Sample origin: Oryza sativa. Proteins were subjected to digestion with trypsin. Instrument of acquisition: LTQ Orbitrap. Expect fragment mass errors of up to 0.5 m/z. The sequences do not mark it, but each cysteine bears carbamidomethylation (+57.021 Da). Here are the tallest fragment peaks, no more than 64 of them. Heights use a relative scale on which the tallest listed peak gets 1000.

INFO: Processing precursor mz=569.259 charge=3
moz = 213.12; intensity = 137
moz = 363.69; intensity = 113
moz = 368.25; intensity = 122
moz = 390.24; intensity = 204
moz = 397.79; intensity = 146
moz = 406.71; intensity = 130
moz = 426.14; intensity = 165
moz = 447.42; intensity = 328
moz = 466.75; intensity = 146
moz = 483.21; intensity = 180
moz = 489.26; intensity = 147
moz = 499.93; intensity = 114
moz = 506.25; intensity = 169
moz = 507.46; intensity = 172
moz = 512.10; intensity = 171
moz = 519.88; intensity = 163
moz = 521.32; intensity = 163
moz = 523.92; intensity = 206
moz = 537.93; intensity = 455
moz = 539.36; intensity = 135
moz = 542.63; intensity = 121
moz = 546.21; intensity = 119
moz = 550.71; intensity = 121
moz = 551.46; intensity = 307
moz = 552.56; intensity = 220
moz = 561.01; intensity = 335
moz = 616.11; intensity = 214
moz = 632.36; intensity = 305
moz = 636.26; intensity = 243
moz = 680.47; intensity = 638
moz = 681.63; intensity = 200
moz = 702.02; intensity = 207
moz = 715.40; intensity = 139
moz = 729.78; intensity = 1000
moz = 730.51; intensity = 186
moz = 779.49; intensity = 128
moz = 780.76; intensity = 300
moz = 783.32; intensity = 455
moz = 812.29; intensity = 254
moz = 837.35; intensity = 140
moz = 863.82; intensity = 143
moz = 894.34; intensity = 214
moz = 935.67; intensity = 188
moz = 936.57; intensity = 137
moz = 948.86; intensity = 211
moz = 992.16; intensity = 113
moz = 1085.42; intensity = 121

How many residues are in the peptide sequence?
15 amino acid residues.

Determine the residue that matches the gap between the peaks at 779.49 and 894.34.
The gap equals 114.85 and corresponds to aspartate (D), which has a residue mass of 115.03.

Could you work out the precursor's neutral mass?
Neutral mass: 1704.755 Da; formula: (m/z − 1.00728) × 3.

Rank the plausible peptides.
SCVWHAADFADGELK (prob. 0.99)

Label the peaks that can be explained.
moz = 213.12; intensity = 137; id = n/a
moz = 363.69; intensity = 113; id = n/a
moz = 368.25; intensity = 122; id = n/a
moz = 390.24; intensity = 204; id = y7(2+)
moz = 397.79; intensity = 146; id = b7-H2O(2+)
moz = 406.71; intensity = 130; id = b7(2+)
moz = 426.14; intensity = 165; id = n/a
moz = 447.42; intensity = 328; id = y8(2+)
moz = 466.75; intensity = 146; id = n/a
moz = 483.21; intensity = 180; id = y9(2+)
moz = 489.26; intensity = 147; id = n/a
moz = 499.93; intensity = 114; id = n/a
moz = 506.25; intensity = 169; id = n/a
moz = 507.46; intensity = 172; id = n/a
moz = 512.10; intensity = 171; id = n/a
moz = 519.88; intensity = 163; id = n/a
moz = 521.32; intensity = 163; id = n/a
moz = 523.92; intensity = 206; id = n/a
moz = 537.93; intensity = 455; id = b9(2+)
moz = 539.36; intensity = 135; id = n/a
moz = 542.63; intensity = 121; id = n/a
moz = 546.21; intensity = 119; id = n/a
moz = 550.71; intensity = 121; id = n/a
moz = 551.46; intensity = 307; id = n/a
moz = 552.56; intensity = 220; id = n/a
moz = 561.01; intensity = 335; id = y5
moz = 616.11; intensity = 214; id = n/a
moz = 632.36; intensity = 305; id = y6
moz = 636.26; intensity = 243; id = n/a
moz = 680.47; intensity = 638; id = y12(2+)
moz = 681.63; intensity = 200; id = n/a
moz = 702.02; intensity = 207; id = n/a
moz = 715.40; intensity = 139; id = n/a
moz = 729.78; intensity = 1000; id = y13(2+)
moz = 730.51; intensity = 186; id = n/a
moz = 779.49; intensity = 128; id = y7
moz = 780.76; intensity = 300; id = b14(2+)
moz = 783.32; intensity = 455; id = n/a
moz = 812.29; intensity = 254; id = b7
moz = 837.35; intensity = 140; id = n/a
moz = 863.82; intensity = 143; id = n/a
moz = 894.34; intensity = 214; id = y8
moz = 935.67; intensity = 188; id = n/a
moz = 936.57; intensity = 137; id = n/a
moz = 948.86; intensity = 211; id = n/a
moz = 992.16; intensity = 113; id = n/a
moz = 1085.42; intensity = 121; id = n/a

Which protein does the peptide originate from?
Os05g0350600 protein (Os05g0350600, Q0DIY4), residues 125 to 139; it is shared, with other genes numbering 2.